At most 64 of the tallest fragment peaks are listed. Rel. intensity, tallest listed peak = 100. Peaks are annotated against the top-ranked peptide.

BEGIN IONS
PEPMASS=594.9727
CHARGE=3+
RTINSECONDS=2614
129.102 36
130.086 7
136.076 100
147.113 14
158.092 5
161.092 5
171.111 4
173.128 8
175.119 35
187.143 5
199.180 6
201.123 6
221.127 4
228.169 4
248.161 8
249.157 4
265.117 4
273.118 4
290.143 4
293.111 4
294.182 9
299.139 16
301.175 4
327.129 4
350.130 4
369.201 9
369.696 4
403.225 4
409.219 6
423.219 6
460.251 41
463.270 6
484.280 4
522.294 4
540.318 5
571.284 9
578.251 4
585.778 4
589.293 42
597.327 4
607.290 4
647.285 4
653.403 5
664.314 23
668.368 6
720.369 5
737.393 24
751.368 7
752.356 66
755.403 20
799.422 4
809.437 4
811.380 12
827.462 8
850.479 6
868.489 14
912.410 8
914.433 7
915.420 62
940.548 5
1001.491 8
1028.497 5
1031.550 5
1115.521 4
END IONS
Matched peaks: 175.12: y1 +R, 290.14: y2 +D, 403.23: y3 +L, 460.25: y4 +G, 589.29: y5 +Q(+0.98), 752.36: y6 +Y, 915.42: y7 +Y, 1028.50: y8 +I, 1115.52: y9 +S, 720.37: y13²⁺, 597.33: b6, 668.37: b7 +A, 755.40: b8 +S, 868.49: b9 +I, 1031.55: b10 +Y, 158.09: y1-NH3, 273.12: y2-NH3, 571.28: y5-H2O, 737.39: b8-H2O, 369.20: b8-H2O²⁺, 369.70: b8-NH3²⁺, 850.48: b9-H2O, 171.11: internal-VA, 173.13: internal-SI-CO, 201.12: internal-SI, 265.12: internal-YQ(+0.98)-CO, 293.11: internal-YQ(+0.98), 136.08: imm Y
Assignment: NTKGPVASIYYQ(+0.98)GLDR
ID confidence: confident, 99%
Precursor error: +0.8 ppm | Intensity explained: 65% | Backbone bonds with an ion: 11 of 15 | Observed mass: 1781.896 Da | Residues the ladder does not order: N1-K3, G4-V6

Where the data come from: Sample from Maribacter sp. MAR_2009_72. Experimental condition: strain: MAR_2009_72 (DSM 29384); material: cells; medium: HaHa_100V with 0.3 g/L casamino acids; treatment: galactose; dose: 2 g/L; time: harvest at OD600 0.25. Protein cleavage by trypsin. The instrument in this experiment was Q Exactive HF; ions were fragmented by HCD.